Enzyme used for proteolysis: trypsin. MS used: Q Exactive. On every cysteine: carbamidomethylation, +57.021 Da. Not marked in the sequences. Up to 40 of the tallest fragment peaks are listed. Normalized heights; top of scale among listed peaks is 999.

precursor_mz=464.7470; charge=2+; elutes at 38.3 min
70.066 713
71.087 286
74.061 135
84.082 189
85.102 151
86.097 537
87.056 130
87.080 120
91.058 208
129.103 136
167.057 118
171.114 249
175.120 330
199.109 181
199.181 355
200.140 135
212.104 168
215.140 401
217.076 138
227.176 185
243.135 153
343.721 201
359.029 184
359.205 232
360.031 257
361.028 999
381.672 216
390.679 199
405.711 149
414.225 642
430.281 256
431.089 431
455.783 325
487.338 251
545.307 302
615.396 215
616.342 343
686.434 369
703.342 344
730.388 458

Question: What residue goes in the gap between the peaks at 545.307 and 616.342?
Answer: Delta = 71.035; match: alanine (A) (residue mass 71.037).

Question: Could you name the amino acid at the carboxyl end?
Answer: R = arginine.

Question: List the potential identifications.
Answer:
1) TPNADALAR	0.99

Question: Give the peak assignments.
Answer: 70.066 is immonium P | 74.061 is a1 | 86.097 is immonium L/I | 87.056 is immonium N | 171.114 is a2 | 175.120 is y1 | 199.109 is b2 | 405.711 is y8-NH3++ | 414.225 is y8++ | 430.281 is y4 | 545.307 is y5 | 616.342 is y6 | 730.388 is y7

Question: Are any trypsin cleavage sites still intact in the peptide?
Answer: None present.

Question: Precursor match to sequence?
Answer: Against the calculated m/z of 464.7460, the error is +2.2 ppm.

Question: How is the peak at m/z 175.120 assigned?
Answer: The ion y1 accounts for m/z 175.120: the last residue (R), charge 1+.